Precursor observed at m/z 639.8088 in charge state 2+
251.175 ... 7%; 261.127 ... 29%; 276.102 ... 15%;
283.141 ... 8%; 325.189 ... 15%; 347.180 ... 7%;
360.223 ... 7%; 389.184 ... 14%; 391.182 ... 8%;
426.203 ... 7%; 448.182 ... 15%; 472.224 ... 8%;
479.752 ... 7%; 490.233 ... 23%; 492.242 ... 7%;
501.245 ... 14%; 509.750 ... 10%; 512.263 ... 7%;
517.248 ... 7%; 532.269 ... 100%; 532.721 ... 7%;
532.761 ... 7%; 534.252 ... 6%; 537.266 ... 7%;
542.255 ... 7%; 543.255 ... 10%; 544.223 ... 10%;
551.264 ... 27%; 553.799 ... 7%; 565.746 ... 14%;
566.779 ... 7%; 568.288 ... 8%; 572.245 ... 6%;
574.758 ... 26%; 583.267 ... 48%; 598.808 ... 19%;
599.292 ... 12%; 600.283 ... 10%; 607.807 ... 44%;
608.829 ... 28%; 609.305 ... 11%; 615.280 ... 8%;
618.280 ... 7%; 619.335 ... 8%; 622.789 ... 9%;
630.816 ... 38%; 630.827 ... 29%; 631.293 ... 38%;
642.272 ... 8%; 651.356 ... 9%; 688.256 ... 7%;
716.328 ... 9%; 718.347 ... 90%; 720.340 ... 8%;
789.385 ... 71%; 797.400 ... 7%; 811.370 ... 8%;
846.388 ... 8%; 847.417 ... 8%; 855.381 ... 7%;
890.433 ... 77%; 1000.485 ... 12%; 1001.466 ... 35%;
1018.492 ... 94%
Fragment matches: b_2 (261.127), int(M[Oxidation]Q) (276.102), b_3-CH4SO (325.189), y_3 (360.223), b_3 (389.184), int(M[Oxidation]QTA) (448.182), b_4-H2O (472.224), b_4 (490.233), y_9 2+ (509.750), y_5 (532.269), b_5-H2O (543.255), y_10-CH4SO 2+ (551.264), y_10-NH3 2+ (574.758), y_10 2+ (583.267), precursor-CH4SO 2+ (607.807), precursor-NH3 2+ (631.293), y_6 (718.347), y_7 (789.385), y_8 (890.433), y_9-H2O (1000.485), y_9-NH3 (1001.466), y_9 (1018.492)
Rank 1: LM[Oxidation]QTAWGDNVK
Confidence: 0.99
Modified residues: oxidation on M2
Elemental formula: C55H87N15O18S
Calculated mass: 1277.6074 Da
Precursor mass error: -3.4 ppm
Intensity explained: 66%
Cleavages seen: 7 of 10

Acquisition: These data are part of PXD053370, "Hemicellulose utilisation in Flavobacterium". In terms of species, the sample is from Flavobacterium sp. F52. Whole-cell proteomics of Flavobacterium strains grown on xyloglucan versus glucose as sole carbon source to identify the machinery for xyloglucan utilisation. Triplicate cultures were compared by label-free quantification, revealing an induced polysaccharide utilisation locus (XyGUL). Conditions of this sample: strain: DSM2064 (UW101); material: whole cells; medium: minimal A medium with xyloglucan. Peptides were generated by digestion with trypsin. Instrument of acquisition: Orbitrap Fusion.